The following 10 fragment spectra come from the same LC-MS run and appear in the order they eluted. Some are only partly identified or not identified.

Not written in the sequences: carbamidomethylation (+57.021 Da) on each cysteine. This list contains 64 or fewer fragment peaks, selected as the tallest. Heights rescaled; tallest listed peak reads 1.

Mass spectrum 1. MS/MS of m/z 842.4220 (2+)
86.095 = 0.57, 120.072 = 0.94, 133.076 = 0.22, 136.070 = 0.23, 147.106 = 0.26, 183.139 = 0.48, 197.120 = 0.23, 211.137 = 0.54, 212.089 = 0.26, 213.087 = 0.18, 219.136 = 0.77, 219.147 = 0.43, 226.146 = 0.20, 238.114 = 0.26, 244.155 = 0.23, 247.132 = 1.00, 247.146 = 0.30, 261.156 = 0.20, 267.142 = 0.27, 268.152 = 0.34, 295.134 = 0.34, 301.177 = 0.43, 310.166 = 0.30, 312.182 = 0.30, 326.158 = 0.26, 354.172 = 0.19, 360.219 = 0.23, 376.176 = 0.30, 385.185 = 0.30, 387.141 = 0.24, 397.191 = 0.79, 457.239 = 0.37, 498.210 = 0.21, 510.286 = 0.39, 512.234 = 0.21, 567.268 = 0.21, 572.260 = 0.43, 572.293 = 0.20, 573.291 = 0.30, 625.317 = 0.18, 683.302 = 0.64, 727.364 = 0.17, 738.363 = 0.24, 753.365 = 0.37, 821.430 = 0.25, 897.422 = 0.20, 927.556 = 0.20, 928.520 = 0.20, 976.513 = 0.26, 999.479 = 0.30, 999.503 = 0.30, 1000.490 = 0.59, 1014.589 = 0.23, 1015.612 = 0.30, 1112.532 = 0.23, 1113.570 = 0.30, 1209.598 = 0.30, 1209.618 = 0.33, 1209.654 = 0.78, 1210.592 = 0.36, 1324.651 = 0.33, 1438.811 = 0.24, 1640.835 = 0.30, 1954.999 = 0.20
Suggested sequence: VFLDPLGEIQN[+0.9840]FYK
How sure: 0.55
Also possible: something unlisted (0.45)
Assignments: 683.302 is y5-NH3, 86.095 is imm L/I, 219.147 is a2, 457.239 is y3, 1210.592 is b11-NH3, 1209.618 is y10, 1324.651 is y11, 999.479 is y8, 247.146 is b2

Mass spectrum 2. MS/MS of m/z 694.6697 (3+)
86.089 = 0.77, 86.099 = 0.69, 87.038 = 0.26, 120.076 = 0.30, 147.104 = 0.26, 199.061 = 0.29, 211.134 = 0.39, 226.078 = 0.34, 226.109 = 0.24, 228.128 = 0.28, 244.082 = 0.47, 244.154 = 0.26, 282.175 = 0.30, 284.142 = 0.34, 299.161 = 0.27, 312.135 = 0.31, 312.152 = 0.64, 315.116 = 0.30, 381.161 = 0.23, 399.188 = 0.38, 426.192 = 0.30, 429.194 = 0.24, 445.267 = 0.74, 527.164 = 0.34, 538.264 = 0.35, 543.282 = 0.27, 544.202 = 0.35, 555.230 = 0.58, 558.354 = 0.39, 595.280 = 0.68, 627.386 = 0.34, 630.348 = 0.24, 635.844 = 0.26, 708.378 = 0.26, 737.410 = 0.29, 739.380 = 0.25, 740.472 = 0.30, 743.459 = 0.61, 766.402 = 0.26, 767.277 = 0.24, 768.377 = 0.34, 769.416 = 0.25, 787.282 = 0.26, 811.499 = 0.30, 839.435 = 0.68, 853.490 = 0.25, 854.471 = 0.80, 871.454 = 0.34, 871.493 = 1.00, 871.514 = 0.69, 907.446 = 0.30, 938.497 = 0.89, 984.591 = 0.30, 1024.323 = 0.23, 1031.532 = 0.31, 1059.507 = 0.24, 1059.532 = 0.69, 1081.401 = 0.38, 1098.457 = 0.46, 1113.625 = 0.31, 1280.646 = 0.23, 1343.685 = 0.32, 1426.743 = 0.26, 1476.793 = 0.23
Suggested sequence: TN[-17.0265]LNENDANEIQNAINALK
How sure: 0.35
Also possible: something unlisted (0.65)
Assignments: 871.493 is y8, 854.471 is y8-NH3, 445.267 is y4, 86.099 is imm L/I, 312.152 is b3, 555.230 is b5, 558.354 is y5, 1081.401 is b10-NH3, 1113.625 is y10, 426.192 is b4, 984.591 is y9, 767.277 is b7-NH3

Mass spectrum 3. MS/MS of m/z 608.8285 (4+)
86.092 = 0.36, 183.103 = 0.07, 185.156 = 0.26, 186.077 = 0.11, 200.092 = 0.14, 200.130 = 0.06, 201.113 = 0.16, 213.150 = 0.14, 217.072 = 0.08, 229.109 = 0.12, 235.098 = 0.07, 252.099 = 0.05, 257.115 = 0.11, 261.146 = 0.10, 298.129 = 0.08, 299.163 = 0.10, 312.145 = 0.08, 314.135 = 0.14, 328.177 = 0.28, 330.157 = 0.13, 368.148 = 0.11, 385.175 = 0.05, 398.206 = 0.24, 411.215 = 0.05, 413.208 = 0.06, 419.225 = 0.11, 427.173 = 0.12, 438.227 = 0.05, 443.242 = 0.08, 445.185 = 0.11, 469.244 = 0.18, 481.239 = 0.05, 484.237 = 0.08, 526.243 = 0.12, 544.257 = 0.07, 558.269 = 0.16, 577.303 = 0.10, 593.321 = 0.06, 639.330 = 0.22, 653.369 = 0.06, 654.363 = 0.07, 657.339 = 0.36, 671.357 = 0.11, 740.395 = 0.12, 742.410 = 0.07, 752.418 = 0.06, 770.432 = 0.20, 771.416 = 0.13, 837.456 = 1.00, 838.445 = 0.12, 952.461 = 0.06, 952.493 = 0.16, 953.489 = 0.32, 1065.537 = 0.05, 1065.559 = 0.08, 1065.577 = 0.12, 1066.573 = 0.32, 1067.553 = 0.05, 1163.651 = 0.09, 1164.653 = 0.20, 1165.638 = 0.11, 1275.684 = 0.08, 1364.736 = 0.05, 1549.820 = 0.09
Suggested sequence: IVDLSEIIANAQVIDPSALAHNK picked at isotope +1
How sure: 0.55
Also possible: IVDLSEIIAN[+0.9840]AQVIDPSALAHNK (0.20); IVDLSEIIANAQ[+0.9840]VIDPSALAHNK (0.10)
Assignments for the first candidate: 837.456 is y8, 657.339 is b6, 1066.573 is y10 M+1, 953.489 is y9 M+1, 639.330 is b6-H2O, 1164.653 is y11, 770.432 is b7, 469.244 is y4, 952.493 is y9, 740.395 is y7, 1065.577 is y10, 419.225 is y8^2, 577.303 is internal PSALAH, 1275.684 is y12-NH3, 752.418 is b7-H2O, 653.369 is y6

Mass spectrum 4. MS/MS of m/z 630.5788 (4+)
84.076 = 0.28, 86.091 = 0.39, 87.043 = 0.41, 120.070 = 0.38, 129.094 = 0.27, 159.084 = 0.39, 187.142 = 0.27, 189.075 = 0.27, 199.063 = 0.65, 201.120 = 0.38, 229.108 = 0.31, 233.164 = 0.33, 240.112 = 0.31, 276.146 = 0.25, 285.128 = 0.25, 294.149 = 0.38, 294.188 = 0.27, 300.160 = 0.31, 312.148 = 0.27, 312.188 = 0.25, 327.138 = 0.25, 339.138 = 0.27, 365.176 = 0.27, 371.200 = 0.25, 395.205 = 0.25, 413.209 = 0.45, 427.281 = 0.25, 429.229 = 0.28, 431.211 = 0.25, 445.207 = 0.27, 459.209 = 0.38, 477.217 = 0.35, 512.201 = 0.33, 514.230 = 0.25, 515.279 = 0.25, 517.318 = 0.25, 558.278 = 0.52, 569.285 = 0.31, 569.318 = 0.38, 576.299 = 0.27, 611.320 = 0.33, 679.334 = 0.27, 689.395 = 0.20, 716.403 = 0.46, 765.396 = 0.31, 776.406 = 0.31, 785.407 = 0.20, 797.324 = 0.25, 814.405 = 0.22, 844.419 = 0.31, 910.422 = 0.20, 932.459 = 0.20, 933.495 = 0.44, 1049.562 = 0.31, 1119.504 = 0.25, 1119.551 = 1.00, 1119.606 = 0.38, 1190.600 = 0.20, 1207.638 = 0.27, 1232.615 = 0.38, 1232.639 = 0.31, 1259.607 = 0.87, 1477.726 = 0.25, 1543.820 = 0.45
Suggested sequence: LFSEVIESAPTILWN[-17.0265]GPLGVHEK
How sure: 0.20
Also possible: LFSEVIESAPTIIWN[-17.0265]GPLGVHEK (0.20); something unlisted (0.60)
Assignments for the first candidate: 1119.551 is y10, 413.209 is y3, 1543.820 is y14, 933.495 is y9, 233.164 is a2, 1232.639 is y11, 576.299 is b5, 276.146 is y5-H2O^2, 395.205 is y3-H2O, 515.279 is y14^3, 689.395 is b6

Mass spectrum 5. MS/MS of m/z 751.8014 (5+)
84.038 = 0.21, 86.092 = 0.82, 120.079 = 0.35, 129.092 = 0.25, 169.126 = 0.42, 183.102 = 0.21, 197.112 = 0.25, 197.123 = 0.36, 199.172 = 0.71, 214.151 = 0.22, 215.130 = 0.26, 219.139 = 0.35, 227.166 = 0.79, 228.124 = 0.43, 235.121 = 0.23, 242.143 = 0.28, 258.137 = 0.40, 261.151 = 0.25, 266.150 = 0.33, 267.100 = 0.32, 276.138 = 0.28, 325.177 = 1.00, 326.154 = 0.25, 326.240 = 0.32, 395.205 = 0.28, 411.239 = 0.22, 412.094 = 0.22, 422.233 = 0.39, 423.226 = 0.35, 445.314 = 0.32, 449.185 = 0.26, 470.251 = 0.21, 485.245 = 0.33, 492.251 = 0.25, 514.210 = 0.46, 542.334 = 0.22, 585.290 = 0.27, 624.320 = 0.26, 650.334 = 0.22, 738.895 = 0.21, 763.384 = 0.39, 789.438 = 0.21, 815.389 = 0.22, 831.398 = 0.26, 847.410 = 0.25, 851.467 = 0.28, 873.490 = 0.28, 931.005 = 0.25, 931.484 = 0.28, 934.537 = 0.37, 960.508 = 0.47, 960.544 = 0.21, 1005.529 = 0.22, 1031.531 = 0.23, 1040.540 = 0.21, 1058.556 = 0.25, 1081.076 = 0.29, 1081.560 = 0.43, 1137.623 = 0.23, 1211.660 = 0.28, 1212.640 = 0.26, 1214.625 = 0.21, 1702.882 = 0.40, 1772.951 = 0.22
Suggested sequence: LIVFLNEN[+0.9840]NVPVQLTSISAPEHKFEGLTQIFQK
How sure: 0.25
Also possible: LIVFLNENN[+0.9840]VPVQLTSISAPEHKFEGLTQIFQK (0.25); LIVFLN[+0.9840]ENNVPVQLTSISAPEHKFEGLTQIFQK (0.20); LIVFLNENNVPVQLTSISAPEHKFEGLTQIFQK picked at isotope +1 (0.05); something unlisted (0.25)
Assignments for the first candidate: 422.233 is y3, 934.537 is y8, 120.079 is imm F, 326.240 is b3, 1081.076 is y19^2, 851.467 is y14^2, 1058.556 is b9, 1137.623 is y20^2, 1031.531 is b28^3, 1772.951 is y15, 1040.540 is b9-H2O, 1214.625 is y32^3

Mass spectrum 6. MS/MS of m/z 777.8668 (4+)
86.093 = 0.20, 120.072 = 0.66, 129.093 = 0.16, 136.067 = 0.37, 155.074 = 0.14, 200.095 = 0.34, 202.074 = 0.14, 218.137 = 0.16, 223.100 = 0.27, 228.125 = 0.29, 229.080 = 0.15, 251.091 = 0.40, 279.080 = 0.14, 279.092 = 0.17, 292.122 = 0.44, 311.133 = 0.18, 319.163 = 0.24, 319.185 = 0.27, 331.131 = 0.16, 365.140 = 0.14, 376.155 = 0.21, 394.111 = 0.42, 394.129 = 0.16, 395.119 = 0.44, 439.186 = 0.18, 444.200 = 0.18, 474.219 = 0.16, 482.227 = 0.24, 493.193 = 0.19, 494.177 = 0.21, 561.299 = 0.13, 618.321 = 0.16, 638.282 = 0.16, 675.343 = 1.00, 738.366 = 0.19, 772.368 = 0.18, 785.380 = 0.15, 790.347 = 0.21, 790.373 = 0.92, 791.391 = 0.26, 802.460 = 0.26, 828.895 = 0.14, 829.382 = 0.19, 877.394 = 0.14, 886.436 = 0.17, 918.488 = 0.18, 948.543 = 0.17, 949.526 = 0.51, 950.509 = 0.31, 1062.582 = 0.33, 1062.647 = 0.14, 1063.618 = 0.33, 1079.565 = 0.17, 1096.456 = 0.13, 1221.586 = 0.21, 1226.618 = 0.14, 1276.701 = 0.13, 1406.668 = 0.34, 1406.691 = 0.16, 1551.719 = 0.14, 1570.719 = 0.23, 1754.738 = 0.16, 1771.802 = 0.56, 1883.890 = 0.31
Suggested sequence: GAAFYQVINNFINSYGQDTSKN[+0.9840]GGGNATAK
How sure: 0.90
Also possible: none in contention
Assignments: 675.343 is y8, 790.373 is y9, 1406.668 is y15, 1883.890 is y19, 1221.586 is y13, 772.368 is y9-H2O, 618.321 is y7, 638.282 is b6, 877.394 is y18-NH3^2, 1551.719 is y16-H2O, 561.299 is y6

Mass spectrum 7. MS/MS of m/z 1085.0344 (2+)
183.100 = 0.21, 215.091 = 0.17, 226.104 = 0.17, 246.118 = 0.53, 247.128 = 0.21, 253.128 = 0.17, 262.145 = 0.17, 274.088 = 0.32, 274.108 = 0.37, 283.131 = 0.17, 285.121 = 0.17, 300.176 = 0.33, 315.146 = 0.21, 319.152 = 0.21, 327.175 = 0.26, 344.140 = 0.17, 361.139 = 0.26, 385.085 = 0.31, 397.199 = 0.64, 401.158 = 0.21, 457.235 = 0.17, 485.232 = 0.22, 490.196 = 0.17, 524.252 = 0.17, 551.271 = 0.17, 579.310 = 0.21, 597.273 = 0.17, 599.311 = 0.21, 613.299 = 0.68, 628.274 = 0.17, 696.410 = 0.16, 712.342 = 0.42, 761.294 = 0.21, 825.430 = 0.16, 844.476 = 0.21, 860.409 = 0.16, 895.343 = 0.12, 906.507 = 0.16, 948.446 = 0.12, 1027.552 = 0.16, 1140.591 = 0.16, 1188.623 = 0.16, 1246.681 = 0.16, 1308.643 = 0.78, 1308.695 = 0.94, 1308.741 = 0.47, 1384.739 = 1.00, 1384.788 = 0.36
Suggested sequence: CLSEGVDVPALDSIVFFDGK picked at isotope +1
How sure: 0.35
Also possible: CLSEGVDVPALDSVIFFDGK picked at isotope +1 (0.20); something unlisted (0.45)
Assignments for the first candidate: 1308.695 is y12, 613.299 is y5, 490.196 is b4, 628.274 is b6-H2O, 1140.591 is y10

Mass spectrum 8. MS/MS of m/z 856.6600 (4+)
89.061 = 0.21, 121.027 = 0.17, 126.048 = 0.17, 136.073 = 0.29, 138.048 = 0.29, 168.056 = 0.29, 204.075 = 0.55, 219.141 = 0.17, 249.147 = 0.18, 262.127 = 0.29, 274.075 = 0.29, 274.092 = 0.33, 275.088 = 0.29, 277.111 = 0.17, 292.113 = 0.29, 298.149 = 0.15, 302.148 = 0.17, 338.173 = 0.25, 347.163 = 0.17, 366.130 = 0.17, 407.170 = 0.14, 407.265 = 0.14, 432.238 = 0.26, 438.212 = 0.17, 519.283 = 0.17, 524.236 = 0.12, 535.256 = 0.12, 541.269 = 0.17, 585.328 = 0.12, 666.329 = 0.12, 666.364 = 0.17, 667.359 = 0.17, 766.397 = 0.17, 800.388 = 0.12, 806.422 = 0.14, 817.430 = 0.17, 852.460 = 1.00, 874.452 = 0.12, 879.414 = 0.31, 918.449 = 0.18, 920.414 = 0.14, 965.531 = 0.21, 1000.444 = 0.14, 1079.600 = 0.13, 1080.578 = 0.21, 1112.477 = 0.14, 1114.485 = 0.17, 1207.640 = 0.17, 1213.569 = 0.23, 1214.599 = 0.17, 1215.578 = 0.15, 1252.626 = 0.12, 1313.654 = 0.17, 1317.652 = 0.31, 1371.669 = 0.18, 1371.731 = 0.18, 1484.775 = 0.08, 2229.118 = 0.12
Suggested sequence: VTHPISEDYGNVFEYGMIYQN[+0.9840]LSVFSGLDK
How sure: 0.70
Also possible: VTHPISEDYGNVFEYGMIYQ[+0.9840]NLSVFSGLDK (0.10); VTHPISEDYGNVFEYGMIYQNLSVFSGLDK picked at isotope +1 (0.05); something unlisted (0.15)
Assignments for the first candidate: 852.460 is y8, 879.414 is b8, 136.073 is imm Y, 432.238 is y4, 1213.569 is b11, 1080.578 is y10, 965.531 is y9, 918.449 is y16^2, 1371.669 is y12, 519.283 is y5, 1484.775 is y13

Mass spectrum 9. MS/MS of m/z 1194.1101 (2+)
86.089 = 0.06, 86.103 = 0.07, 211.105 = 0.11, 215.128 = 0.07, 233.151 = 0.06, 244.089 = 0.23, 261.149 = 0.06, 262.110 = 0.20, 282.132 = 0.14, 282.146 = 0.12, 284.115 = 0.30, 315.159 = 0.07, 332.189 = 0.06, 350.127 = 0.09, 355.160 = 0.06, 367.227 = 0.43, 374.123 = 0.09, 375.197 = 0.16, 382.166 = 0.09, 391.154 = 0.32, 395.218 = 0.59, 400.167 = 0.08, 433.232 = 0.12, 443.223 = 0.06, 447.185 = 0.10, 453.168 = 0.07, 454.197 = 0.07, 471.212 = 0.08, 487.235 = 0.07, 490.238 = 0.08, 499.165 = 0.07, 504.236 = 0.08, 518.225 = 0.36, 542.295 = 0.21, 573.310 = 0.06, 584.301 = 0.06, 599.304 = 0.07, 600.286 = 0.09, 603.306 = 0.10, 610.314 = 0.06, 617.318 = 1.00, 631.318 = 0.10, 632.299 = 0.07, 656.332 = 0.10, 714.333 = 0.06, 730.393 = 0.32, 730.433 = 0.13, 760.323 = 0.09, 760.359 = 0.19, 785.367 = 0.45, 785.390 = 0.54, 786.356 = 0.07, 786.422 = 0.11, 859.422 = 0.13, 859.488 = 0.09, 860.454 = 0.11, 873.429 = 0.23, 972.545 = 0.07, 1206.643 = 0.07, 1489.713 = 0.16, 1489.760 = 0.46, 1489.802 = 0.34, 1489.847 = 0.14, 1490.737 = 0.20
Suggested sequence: LN[-17.0265]AIFNEIPADYAIELPSTNAK
How sure: 0.70
Also possible: something unlisted (0.30)
Assignments: 617.318 is y6, 785.390 is b7, 1489.760 is y14, 518.225 is internal PADYA, 542.295 is b5, 282.146 is b3, 433.232 is y4, 211.105 is b2, 656.332 is b6, 447.185 is internal PADY, 972.545 is y9, 599.304 is y6-H2O, 1206.643 is y11, 332.189 is y3

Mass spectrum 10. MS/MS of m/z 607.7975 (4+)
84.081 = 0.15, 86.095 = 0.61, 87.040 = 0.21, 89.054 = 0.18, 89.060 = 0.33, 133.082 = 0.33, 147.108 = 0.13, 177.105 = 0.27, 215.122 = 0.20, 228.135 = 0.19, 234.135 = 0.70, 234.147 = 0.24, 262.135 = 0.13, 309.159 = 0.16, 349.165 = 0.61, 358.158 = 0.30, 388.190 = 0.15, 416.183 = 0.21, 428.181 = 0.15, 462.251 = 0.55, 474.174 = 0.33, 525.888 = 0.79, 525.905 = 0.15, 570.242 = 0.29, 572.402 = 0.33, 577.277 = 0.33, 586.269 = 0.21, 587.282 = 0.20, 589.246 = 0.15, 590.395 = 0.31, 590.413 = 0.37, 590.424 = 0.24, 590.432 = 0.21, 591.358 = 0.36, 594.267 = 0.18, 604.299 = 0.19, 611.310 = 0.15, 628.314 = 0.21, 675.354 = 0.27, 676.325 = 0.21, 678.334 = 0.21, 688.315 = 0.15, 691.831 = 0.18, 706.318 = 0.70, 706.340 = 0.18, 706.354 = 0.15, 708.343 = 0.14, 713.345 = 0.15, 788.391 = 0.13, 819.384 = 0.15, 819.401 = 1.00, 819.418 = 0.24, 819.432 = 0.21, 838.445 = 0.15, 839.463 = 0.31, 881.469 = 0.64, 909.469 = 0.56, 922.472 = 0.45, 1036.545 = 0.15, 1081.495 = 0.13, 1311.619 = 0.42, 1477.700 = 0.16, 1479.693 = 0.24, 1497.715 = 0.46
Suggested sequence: GGPGFGDPIERDLNAILEDLN[+0.9840]SK
How sure: 0.90
Also possible: none in contention
Assignments: 819.401 is y7, 706.318 is y6, 86.095 is imm L/I, 349.165 is y3, 462.251 is y4, 1311.619 is b13, 577.277 is y5, 358.158 is internal LED, 84.081 is imm K-NH3, 611.310 is internal PIERD

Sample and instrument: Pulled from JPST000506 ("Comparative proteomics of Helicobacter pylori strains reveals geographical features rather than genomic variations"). Sample details: organism: Helicobacter pylori. enzyme=trypsin.